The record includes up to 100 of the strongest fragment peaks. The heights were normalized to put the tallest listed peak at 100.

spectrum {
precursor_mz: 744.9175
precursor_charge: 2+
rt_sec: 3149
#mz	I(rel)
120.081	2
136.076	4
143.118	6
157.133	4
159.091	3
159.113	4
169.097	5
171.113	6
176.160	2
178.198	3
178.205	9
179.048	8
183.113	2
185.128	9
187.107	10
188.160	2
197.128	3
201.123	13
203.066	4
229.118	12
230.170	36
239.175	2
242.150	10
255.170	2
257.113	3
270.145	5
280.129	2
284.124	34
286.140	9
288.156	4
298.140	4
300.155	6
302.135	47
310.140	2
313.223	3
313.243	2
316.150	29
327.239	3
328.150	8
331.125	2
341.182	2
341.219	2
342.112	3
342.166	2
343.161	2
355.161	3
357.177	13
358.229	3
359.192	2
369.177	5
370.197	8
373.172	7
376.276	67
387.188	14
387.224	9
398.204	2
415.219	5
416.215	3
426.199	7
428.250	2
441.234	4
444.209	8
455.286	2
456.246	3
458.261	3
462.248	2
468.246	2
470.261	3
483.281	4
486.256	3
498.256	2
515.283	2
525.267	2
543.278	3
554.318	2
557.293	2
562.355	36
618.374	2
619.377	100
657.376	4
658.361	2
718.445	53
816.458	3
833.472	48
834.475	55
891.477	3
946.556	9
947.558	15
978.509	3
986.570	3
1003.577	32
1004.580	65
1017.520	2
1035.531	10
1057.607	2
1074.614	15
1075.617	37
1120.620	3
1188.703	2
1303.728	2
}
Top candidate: VSDLAGLDVGWK[TMT6plex] (prob. 0.99)
Theoretical neutral mass: 1487.8187 Da; Precursor error: +1.2 ppm; Matched intensity: 64%; Cleavages seen: 10 of 11; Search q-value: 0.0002
Ions assigned: int(GL-28) (143.118), int(LA-28) (157.133), Imm-W (159.091), a2 (159.113), b2-18 (169.097), int(GL) (171.113), int(LA) (185.128), b2 (187.107), int(DL-28) (201.123), int(SD) (203.066), int(DL) (229.118), tag ion (230.170), int(LAG) (242.150), b3-18 (284.124), int(GLD) (286.140), int(SDL-18) (298.140), int(DLA) (300.155), b3 (302.135), int(SDL) (316.150), int(DLAG) (357.177), y1 (376.276), int(SDLA) (387.188), a4 (387.224), b4 (415.219), a5 (458.261), b5-18 (468.246), b5 (486.256), a6 (515.283), b6-18 (525.267), b6 (543.278), y2 (562.355), y3 (619.377), y4 (718.445), y5 (833.472), y6 (946.556), y7 (1003.577), y8 (1074.614)

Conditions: organism=Mus musculus. Conditions of this sample: run type: fraction series; material: liver; genotype: Hlcs floxed; time: 24 h fasted; tmt mix: eGFP-injected control and iCre-injected Hlcs liver knockout; fraction: 2. Proteins were cut into peptides with trypsin. Mass spectrometer Orbitrap Fusion Lumos, fragmentation HCD.